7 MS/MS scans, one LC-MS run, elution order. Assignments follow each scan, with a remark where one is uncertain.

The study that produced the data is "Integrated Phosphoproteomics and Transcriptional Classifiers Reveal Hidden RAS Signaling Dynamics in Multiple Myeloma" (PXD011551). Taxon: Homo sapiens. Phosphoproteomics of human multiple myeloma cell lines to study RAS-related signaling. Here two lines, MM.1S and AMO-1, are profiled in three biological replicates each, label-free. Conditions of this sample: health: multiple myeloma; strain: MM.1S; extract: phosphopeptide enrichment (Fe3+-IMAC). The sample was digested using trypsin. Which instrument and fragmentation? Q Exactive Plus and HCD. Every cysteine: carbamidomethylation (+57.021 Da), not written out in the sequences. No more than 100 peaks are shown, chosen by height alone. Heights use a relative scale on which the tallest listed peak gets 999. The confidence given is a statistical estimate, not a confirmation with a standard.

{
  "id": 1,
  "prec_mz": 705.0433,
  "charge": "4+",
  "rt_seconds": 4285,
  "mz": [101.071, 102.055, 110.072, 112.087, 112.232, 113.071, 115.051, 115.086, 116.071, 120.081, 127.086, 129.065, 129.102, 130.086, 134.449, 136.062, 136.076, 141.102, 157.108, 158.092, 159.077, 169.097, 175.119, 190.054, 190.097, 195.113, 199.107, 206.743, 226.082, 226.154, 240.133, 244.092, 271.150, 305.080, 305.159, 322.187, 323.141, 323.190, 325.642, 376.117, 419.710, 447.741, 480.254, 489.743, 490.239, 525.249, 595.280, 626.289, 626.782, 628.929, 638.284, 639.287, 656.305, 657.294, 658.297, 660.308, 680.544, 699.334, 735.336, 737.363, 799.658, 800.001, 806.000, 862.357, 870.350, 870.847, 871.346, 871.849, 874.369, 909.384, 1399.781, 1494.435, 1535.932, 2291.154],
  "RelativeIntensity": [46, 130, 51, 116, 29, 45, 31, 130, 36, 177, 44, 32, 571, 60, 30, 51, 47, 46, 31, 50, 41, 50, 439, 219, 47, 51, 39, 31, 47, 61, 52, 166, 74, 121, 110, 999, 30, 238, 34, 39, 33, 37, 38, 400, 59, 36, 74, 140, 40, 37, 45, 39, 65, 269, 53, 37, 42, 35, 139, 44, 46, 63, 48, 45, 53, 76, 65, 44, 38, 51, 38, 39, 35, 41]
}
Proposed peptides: {"RNS(+79.97)CNQCNEPRPEDSRPSGGDFR isolated at M+2": "high"}
Bond coverage: 7 of 22
Protein match: TATA-binding protein-associated factor 2N (TAF15, Q92804)
Residues: 373-395
Order not shown by the fragments: R1-N2, S3-R11, P12-D14, S15-R16, S18-D21
Labelled peaks: immonium Q at 101.071, immonium E at 102.055, immonium R-NH3 at 112.087, immonium F at 120.081, y1-H2O at 157.108, y1-NH3 at 158.092, y1 at 175.119, b2 at 271.150, y2-NH3 at 305.159, y2 at 322.187, y2 isotope at 323.190, internal EPRP at 480.254, y9 2+ at 489.743, internal PRPED at 595.280, y6 at 638.284, y6 isotope at 639.287, y12 2+ at 660.308, y7 at 735.336, b14-H3PO4 2+ at 870.350, b14-H3PO4 2+ isotope at 870.847, b14-H3PO4 2+ 2nd isotope at 871.346, b14-H3PO4 2+ 3rd isotope at 871.849

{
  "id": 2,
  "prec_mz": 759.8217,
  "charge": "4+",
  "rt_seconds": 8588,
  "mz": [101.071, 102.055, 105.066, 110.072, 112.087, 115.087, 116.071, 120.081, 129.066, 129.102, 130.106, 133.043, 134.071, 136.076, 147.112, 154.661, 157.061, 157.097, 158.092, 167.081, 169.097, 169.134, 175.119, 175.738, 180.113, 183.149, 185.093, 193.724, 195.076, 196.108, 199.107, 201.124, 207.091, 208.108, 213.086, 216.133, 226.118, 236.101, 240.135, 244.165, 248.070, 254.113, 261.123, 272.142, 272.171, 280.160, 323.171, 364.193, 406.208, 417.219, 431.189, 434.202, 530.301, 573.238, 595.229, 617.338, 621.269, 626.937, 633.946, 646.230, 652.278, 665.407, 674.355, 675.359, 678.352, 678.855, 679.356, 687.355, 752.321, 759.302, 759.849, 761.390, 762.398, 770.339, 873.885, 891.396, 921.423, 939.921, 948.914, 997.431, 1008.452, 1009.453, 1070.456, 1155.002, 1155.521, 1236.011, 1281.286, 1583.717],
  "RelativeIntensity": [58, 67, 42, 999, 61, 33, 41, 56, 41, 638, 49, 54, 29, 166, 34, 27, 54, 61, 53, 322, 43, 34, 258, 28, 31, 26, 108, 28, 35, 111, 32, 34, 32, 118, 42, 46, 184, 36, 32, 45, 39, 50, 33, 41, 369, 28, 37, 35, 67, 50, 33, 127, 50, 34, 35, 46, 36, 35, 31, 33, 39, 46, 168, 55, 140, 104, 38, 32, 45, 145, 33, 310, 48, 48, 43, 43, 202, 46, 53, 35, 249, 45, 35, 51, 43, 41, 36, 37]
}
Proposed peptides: {"SS(+79.97)PSKCPSLDDRWYMHSCSGSLQNR isolated at M+1": "moderate", "S(+79.97)SPSKCPSLDDRWYMHSCSGSLQNR isolated at M+1": "very low"}
These differ only in where the modification sits.
Protein match: Breast cancer type 1 susceptibility protein (BRCA1, P38398)
Residues: 1496-1520
Labelled peaks for the leading candidate: immonium Q at 101.071, immonium H at 110.072, immonium R-NH3 at 112.087, immonium C(cam) at 133.043, immonium Y at 136.076, b2-H3PO4 at 157.061, y1-NH3 at 158.092, y1 at 175.119, b3-H3PO4 at 254.113, y3 at 417.219, y4 at 530.301, internal DDRW at 573.238, y5 at 617.338, y6 at 674.355, y6 isotope at 675.359, y19 3+ at 770.339, y14 2+ at 891.396, y8 at 921.423, y15-H2O 2+ at 939.921, y15 2+ at 948.914, y16-H2O 2+ at 997.431, y9 at 1008.452, y9 isotope at 1009.453, y19 2+ at 1155.002

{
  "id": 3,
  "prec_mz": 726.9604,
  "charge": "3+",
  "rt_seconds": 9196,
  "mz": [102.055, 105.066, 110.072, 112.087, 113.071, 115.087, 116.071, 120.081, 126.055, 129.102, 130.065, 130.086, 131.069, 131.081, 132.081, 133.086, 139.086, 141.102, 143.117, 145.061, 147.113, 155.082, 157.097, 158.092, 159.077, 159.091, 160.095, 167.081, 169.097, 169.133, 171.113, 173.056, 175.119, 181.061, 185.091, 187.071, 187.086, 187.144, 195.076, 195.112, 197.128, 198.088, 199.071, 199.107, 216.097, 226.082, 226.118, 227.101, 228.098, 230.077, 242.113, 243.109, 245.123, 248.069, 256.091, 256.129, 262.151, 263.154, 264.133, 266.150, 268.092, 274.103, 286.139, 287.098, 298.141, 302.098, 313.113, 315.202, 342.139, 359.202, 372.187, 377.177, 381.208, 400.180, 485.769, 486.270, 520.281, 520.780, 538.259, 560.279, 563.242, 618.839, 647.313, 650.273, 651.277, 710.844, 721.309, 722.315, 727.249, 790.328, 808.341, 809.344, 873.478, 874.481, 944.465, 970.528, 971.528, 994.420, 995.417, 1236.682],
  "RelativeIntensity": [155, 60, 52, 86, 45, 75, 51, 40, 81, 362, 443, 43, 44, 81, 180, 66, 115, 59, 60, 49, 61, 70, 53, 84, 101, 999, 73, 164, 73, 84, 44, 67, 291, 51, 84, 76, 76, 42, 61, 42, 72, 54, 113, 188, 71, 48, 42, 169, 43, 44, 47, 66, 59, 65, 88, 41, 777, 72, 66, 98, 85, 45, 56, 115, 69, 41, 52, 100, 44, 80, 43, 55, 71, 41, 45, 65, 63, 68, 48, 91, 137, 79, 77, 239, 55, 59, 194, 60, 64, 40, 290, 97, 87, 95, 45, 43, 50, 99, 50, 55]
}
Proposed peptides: {"SQSGTLDGES(+79.97)AAWSASGEDSR isolated at M+1": "low", "SQS(+79.97)GTLDGESAAWSASGEDSR isolated at M+1": "very low", "SQSGT(+79.97)LDGESAAWSASGEDSR isolated at M+1": "very low"}
These differ only in where the modification sits.
Protein match: Tuberin (TSC2, P49815)
Residues: 1418-1438
Labelled peaks for the leading candidate: immonium E at 102.055, immonium R-NH3 at 112.087, y1-NH3 at 158.092, immonium W at 159.091, immonium W isotope at 160.095, y1 at 175.119, b2-H2O at 198.088, b2-NH3 at 199.071, b2 at 216.097, y2-NH3 at 245.123, internal SGE-H2O at 256.091, y2 at 262.151, y2 isotope at 263.154, internal SGE at 274.103, internal LDG at 286.139, internal DGE at 302.098, b4-H2O at 342.139, y3 at 377.177, y5 at 563.242, y6 at 650.273, y6 isotope at 651.277, y7 at 721.309, y7 isotope at 722.315, y8-H2O at 790.328, y8 at 808.341, y8 isotope at 809.344, y9 at 994.420, y9 isotope at 995.417

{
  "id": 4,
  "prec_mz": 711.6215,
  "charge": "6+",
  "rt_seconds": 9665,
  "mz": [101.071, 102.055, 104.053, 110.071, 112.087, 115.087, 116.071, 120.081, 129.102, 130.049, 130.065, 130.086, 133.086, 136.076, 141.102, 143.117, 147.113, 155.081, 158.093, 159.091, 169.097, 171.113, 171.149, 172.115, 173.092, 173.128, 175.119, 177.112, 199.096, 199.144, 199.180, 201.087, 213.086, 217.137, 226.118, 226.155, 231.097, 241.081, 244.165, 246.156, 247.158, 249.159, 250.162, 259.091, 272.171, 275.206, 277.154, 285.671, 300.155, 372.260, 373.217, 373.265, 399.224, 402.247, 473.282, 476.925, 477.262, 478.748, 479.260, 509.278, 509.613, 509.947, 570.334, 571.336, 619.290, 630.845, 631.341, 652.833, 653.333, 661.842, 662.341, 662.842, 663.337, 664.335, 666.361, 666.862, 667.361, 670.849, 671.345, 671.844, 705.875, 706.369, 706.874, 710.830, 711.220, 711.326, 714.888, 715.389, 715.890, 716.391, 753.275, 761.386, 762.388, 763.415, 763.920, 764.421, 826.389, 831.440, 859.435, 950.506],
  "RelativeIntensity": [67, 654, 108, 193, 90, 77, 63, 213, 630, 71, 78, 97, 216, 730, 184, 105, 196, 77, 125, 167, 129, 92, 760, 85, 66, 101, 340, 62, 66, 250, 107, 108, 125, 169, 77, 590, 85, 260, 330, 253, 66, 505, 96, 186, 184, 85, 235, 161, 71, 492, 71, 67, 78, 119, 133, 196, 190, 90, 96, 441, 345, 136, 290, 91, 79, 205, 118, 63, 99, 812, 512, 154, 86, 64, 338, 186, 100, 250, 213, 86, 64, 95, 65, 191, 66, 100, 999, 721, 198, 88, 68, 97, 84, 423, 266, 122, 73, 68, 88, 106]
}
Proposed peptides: {"YLEEDNS(+79.97)DES(+79.97)DAEGEHGDGAEEEAPPAGPRPGPEPAGLGR isolated at M+1": "moderate", "YLEEDN(+0.98)S(+79.97)DES(+79.97)DAEGEHGDGAEEEAPPAGPRPGPEPAGLGR": "very low"}
A deamidated peptide is hard to tell from a heavier isotope of the unmodified one.
Protein match: Protein unc-93 homolog B1 (UNC93B1, Q9H1C4)
Residues: 541-580
Labelled peaks for the leading candidate: immonium E at 102.055, immonium H at 110.071, immonium R-NH3 at 112.087, immonium Y at 136.076, y1-NH3 at 158.093, y1 at 175.119, internal PAG at 226.118, a2 at 249.159, a2 isotope at 250.162, b2 at 277.154, y6 2+ at 285.671, y4 at 402.247, y5 at 473.282, y15 3+ at 476.925, y15 3+ isotope at 477.262, y16 3+ at 509.278, y16 3+ isotope at 509.613, y16 3+ 2nd isotope at 509.947, y6 at 570.334, y6 isotope at 571.336, y13 2+ at 630.845, y13 2+ isotope at 631.341, y14 2+ at 666.361, y14 2+ isotope at 666.862, y14 2+ 2nd isotope at 667.361, y15-H2O 2+ at 705.875, y15-NH3 2+ at 706.369, y15-NH3 2+ isotope at 706.874, y15 2+ at 714.888, y15 2+ isotope at 715.389, y15 2+ 2nd isotope at 715.890, y15 2+ 3rd isotope at 716.391, y16 2+ at 763.415, y16 2+ isotope at 763.920, y16 2+ 2nd isotope at 764.421, y10 at 950.506

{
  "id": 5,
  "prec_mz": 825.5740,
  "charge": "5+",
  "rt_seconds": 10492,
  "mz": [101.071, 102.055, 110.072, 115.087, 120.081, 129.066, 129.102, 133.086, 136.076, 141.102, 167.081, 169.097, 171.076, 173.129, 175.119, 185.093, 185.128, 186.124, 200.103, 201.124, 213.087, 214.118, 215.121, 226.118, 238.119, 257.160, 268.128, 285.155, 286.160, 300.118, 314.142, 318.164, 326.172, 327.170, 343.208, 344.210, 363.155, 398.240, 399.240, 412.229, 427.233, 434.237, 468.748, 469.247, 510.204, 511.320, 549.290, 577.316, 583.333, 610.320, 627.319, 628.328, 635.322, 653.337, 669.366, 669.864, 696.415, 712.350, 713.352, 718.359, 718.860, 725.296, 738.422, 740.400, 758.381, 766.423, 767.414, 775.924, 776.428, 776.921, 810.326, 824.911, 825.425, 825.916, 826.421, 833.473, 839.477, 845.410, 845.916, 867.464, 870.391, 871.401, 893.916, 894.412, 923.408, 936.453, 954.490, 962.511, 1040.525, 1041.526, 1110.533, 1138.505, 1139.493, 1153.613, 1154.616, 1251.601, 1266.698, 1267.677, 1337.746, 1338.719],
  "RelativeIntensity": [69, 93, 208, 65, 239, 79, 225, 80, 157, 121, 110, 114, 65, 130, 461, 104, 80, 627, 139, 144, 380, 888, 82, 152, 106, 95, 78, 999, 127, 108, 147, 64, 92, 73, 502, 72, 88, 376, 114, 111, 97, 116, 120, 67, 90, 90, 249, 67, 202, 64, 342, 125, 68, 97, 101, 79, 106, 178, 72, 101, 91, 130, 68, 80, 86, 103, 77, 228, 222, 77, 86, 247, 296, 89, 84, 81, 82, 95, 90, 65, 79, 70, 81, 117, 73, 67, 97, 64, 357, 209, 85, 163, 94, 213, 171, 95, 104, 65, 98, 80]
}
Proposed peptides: {"RPPSQSLTS(+79.97)SSLSSPDIFDSPS(+79.97)PEEDKEEHISLAHR isolated at M+1": "very low", "RPPSQSLTS(+79.97)SSLSS(+79.97)PDIFDSPSPEEDKEEHISLAHR isolated at M+1": "very low", "RPPSQSLTS(+79.97)SSLSSPDIFDS(+79.97)PSPEEDKEEHISLAHR isolated at M+1": "very low", "RPPSQSLTSSSLSS(+79.97)PDIFDSPS(+79.97)PEEDKEEHISLAHR isolated at M+1": "very low"}
These differ only in where the modification sits.
Labelled peaks for the leading candidate: immonium Q at 101.071, immonium E at 102.055, immonium H at 110.072, immonium F at 120.081, y1 at 175.119, b6-H2O 2+ at 318.164, b6 2+ at 327.170, b8 2+ at 434.237, b9-H3PO4 2+ at 468.748, b9-H3PO4 2+ isotope at 469.247, y5 at 583.333, y10 2+ at 610.320, b6-H2O at 635.322, b6 at 653.337, y6 at 696.415, a7 at 738.422, b7 at 766.423, y7 at 833.473, a8 at 839.477, y14 2+ at 845.410, y14 2+ isotope at 845.916, b8 at 867.464, y8 at 962.511, b11-H3PO4 at 1110.533

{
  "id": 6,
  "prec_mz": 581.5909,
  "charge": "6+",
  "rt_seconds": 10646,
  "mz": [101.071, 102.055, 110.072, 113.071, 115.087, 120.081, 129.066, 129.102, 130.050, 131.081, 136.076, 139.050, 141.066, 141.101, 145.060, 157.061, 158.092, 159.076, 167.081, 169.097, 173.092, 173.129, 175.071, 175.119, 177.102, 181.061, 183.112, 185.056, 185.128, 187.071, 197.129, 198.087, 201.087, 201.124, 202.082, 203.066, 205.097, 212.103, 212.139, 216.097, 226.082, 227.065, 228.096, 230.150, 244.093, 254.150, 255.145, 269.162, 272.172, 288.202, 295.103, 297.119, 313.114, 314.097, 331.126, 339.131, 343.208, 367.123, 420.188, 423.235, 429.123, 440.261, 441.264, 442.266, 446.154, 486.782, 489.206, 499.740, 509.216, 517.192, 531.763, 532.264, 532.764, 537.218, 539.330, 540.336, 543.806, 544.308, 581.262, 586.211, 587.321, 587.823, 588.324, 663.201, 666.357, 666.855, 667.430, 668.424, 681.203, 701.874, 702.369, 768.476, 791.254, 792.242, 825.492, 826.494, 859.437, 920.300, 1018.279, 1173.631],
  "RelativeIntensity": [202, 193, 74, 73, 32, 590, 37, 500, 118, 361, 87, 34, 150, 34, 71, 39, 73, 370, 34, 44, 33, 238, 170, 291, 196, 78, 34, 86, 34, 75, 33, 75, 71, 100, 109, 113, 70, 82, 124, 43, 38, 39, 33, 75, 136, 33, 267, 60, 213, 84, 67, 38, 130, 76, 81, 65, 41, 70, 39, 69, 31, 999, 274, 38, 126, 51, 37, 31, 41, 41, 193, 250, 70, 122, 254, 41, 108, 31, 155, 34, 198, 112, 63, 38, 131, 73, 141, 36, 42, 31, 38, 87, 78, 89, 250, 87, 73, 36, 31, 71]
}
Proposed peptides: {"DSQDASAEQS(+79.97)DHDDEVASLASASGGFGTKVPAPR isolated at M+2": "low", "DSQDAS(+79.97)AEQSDHDDEVASLASASGGFGTKVPAPR isolated at M+2": "very low", "DSQDASAEQSDHDDEVAS(+79.97)LASASGGFGTKVPAPR isolated at M+2": "very low"}
These differ only in where the modification sits.
Protein match: Enhancer of mRNA-decapping protein 4 (EDC4, Q6P2E9)
Residues: 870-903
Labelled peaks for the leading candidate: immonium Q at 101.071, immonium E at 102.055, immonium H at 110.072, immonium F at 120.081, internal AS-CO at 131.081, internal AS-H2O at 141.066, internal PA-CO at 141.101, internal SG at 145.060, y1-NH3 at 158.092, internal AS at 159.076, internal PA at 169.097, internal AE-CO at 173.092, internal SL-CO at 173.129, a2 at 175.071, y1 at 175.119, internal GF-CO at 177.102, internal SL-H2O at 183.112, b2-H2O at 185.056, internal LA at 185.128, internal DA at 187.071, internal VP at 197.129, internal SQ-H2O at 198.087, internal AE at 201.087, internal SL at 201.124, internal SGG at 202.082, b2 at 203.066, internal GF at 205.097, internal TK-H2O at 212.139, internal SQ at 216.097, internal TK at 230.150, internal QD at 244.093, y2-NH3 at 255.145, y2 at 272.172, b3-H2O at 313.114, b3-NH3 at 314.097, b3 at 331.126, y3 at 343.208, y4-NH3 at 423.235, b4-NH3 at 429.123, y4 at 440.261, y4 isotope at 441.264, y4 2nd isotope at 442.266, b4 at 446.154, y9 2+ at 486.782, b5 at 517.192, y5 at 539.330, y5 isotope at 540.336, y11 2+ at 543.806, y11 2+ isotope at 544.308, b6-H2O at 586.211, y12 2+ at 587.321, y12 2+ isotope at 587.823, y12 2+ 2nd isotope at 588.324, y14 2+ at 666.357, y14 2+ isotope at 666.855, y6 at 667.430, y15 2+ at 701.874, y7 at 768.476, b14 2+ at 791.254, y8 at 825.492, y8 isotope at 826.494, y12 at 1173.631

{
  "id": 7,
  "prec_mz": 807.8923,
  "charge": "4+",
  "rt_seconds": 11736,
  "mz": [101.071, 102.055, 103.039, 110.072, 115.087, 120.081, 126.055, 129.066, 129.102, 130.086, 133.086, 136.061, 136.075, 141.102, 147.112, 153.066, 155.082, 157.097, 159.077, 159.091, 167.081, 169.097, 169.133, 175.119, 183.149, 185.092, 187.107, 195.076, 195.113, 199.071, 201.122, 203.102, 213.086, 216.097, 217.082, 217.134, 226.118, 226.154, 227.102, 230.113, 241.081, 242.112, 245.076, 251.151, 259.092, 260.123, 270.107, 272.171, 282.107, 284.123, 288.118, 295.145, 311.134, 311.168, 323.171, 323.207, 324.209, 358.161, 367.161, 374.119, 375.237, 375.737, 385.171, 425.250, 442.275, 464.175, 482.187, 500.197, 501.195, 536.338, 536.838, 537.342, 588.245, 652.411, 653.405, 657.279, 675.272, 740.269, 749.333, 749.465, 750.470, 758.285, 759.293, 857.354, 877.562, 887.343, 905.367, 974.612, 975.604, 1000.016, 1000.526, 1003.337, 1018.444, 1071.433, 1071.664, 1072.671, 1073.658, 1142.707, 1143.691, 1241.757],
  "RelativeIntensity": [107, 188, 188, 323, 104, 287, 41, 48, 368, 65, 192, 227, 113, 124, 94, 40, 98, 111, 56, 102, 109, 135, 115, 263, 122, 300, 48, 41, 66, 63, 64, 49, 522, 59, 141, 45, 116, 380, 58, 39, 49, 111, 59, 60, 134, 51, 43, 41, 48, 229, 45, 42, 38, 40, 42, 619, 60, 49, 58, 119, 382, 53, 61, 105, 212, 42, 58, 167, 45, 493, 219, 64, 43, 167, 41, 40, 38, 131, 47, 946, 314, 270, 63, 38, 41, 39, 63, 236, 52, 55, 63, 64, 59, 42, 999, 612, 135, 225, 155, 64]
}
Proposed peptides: {"TTGMS(+79.97)QSTELLPDATDEEVAPPKPPLPGIR isolated at M+1": "low", "TTGMSQS(+79.97)TELLPDATDEEVAPPKPPLPGIR isolated at M+1": "very low", "TTGMSQST(+79.97)ELLPDATDEEVAPPKPPLPGIR isolated at M+1": "very low"}
These differ only in where the modification sits.
Protein match: Rap guanine nucleotide exchange factor 1 (RAPGEF1, Q13905)
Residues: 247-276
Labelled peaks for the leading candidate: immonium Q at 101.071, immonium E at 102.055, y1 at 175.119, b2-H2O at 185.092, b2 at 203.102, b3-H2O at 242.112, b3 at 260.123, internal DAT-H2O at 270.107, internal PDA at 284.123, internal DAT at 288.118, internal PPK at 323.207, internal PPK isotope at 324.209, internal EEV at 358.161, internal DEE at 374.119, y7 2+ at 375.237, y7 2+ isotope at 375.737, internal PDAT at 385.171, y4-NH3 at 425.250, y4 at 442.275, internal PDATD at 500.197, internal PDATD isotope at 501.195, y10 2+ at 536.338, y10 2+ isotope at 536.838, y10 2+ 2nd isotope at 537.342, b6-H3PO4 at 588.245, y6 at 652.411, b7-H3PO4 at 675.272, y7 at 749.465, y7 isotope at 750.470, y8 at 877.562, b9-H3PO4 at 905.367, y9 at 974.612, y19 2+ at 1000.016, y19 2+ isotope at 1000.526, b9 at 1003.337, b10-H3PO4 at 1018.444, y10 at 1071.664, y10 isotope at 1072.671, y11 at 1142.707, y12 at 1241.757